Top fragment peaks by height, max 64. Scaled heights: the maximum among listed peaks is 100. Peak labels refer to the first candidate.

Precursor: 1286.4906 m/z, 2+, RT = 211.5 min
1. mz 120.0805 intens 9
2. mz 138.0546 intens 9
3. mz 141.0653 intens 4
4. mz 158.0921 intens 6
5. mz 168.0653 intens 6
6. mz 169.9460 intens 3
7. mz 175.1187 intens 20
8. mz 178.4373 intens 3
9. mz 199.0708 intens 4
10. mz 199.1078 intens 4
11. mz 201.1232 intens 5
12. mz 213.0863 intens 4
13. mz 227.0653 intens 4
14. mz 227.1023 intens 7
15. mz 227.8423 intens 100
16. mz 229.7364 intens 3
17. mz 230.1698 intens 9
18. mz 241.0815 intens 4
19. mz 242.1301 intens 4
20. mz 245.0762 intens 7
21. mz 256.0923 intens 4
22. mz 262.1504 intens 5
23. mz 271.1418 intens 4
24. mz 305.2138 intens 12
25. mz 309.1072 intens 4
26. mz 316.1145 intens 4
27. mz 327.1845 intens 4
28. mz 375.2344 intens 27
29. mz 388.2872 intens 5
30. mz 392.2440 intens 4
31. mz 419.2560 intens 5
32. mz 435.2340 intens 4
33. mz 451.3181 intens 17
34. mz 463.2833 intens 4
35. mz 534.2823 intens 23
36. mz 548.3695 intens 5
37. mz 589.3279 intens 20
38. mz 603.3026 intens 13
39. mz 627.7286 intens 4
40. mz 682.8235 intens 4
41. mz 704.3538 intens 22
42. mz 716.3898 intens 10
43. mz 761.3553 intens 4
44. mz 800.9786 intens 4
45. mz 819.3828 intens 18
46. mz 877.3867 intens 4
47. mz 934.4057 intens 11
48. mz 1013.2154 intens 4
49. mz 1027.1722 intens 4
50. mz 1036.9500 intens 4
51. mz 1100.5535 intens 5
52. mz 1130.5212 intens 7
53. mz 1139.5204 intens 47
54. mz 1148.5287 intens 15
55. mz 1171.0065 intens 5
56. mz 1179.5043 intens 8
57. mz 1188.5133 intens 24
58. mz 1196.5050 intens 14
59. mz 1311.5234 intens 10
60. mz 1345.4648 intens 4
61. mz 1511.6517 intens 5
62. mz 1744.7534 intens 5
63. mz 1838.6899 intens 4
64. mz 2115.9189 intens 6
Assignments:
- y1, 175.1187
- y2, 262.1504
- y3, 375.2344
- y5, 589.3279
- y6, 704.3538
- y7, 819.3828
- y8, 934.4057
- y10, 1196.5050
- y11, 1311.5234
- b1, 419.2560
- b2, 534.2823
- y1-17, 158.0921
- b3-98, 603.3026
- b4-98, 716.3898
- imm(F), 120.0805
- tag ion, 305.2138
Proposed sequence: (+304.21)-NDS(+79.97)LS(+79.97)S(+79.97)LDFDDDDVDLSR
Conf.: 98%
Mods: a TMTpro tag on the N-terminus, phosphorylation on S3, phosphorylation on S5 and phosphorylation on S6
Formula: C90[13C]7H154N23[15N]2O50P3
Mass error: +0.1 ppm
Cleavages seen: 11 of 17
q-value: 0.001
Protein: Adenomatous polyposis coli protein (APC, P25054)
Location: 1859-1876
Species: Homo sapiens
Precursor neutral mass: 2570.967 Da
Stretches of unproven order: S3-L7, F9-D10, V14-D15

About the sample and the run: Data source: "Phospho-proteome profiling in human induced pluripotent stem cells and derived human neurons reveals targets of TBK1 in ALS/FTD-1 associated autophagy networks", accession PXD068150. Sample origin: Homo sapiens. Recorded for this sample: method: TMTpro 18-plex, Orbitrap HCD MS2. Cleavage enzyme: trypsin. Precursors were fragmented using HCD.